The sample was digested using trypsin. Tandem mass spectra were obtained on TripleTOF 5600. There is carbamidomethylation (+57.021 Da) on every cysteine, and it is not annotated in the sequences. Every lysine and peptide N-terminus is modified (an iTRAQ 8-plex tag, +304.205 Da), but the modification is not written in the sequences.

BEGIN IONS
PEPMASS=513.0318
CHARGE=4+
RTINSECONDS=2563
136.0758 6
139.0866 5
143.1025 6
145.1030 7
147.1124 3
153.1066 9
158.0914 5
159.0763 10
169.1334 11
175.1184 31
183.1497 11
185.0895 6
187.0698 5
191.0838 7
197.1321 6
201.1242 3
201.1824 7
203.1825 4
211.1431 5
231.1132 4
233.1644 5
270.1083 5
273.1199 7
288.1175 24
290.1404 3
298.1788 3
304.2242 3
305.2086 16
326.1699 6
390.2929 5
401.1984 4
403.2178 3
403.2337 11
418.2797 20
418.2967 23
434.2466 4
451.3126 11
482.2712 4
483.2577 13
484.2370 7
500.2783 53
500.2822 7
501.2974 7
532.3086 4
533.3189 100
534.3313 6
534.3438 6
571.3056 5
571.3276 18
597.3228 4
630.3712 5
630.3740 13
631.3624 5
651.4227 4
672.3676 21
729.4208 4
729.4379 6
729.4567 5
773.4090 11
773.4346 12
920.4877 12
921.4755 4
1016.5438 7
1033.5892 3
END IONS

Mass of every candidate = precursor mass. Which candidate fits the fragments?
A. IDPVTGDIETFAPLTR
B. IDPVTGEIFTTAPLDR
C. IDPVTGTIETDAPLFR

Answer: B (IDPVTGEIFTTAPLDR). Matched b and y ions: 6 for A, 13 for B and 5 for C.

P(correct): 0.99
Marked peaks: 158.09 (y1-NH3), 159.08 (int TG), 175.12 (y1), 183.15 (int PL-CO), 187.07 (int GE), 201.12 (int VT), 211.14 (int PL), 270.11 (int TGE-H2O), 273.12 (y2-NH3), 288.12 (int TGE), 290.14 (y2), 326.17 (int PLD), 401.20 (int TGEI), 403.23 (y3), 418.30 (b1), 482.27 (y4-H2O), 483.26 (y4-NH3), 484.24 (int PVTGE), 500.28 (y4), 533.32 (b2), 571.33 (y5), 597.32 (int PVTGEI), 630.37 (b3), 672.37 (y6), 729.44 (b4), 773.41 (y7), 920.49 (y8), 1016.54 (b7)